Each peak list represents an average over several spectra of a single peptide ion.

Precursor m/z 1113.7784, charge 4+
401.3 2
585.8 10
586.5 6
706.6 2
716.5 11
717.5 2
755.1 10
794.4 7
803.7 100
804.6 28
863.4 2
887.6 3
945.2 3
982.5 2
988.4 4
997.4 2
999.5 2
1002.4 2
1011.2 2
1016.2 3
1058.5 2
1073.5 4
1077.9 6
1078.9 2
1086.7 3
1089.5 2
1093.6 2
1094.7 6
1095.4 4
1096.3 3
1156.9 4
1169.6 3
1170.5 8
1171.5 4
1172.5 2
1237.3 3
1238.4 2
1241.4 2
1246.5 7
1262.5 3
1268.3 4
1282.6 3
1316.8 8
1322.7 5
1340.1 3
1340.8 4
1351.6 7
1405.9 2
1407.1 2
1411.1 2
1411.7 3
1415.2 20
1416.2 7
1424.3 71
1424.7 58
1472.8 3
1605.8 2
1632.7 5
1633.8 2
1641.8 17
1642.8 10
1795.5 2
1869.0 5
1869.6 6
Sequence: TSVTVYPGDVFC(+57.02)LHTPGGGGYGDPEDPAPPPGSPPLFPAFPER [strong]
Mods: carbamidomethylation on C12 | Matched intensity: 54% | Bond coverage: 9 of 42 | Organism: Rattus norvegicus | Stretches of unproven order: T1-D23, P24-A28, P31-S33, P35-L36, P38-F40, P41-R43
Peak assignments: y3 (401.3), y10++ (585.8), y13++ (706.6), y6 (716.5), y6 M+1 (717.5), y14++ (755.1), y15++ (803.7), y7 (863.4), y9 (1073.5), b23++ (1169.6), y10 (1170.5), y10 M+1 (1171.5), y13 (1411.7), b28-H2O++ (1415.2), b28++ (1424.3), b29++ (1472.8), y15 (1605.8), b33-H2O++ (1632.7), b33++ (1641.8), b37++ (1869.0)

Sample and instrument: Sample organism: Rattus norvegicus. Ions fragmented via CID. Fragments were measured at unit resolution, so match them within 0.5 m/z.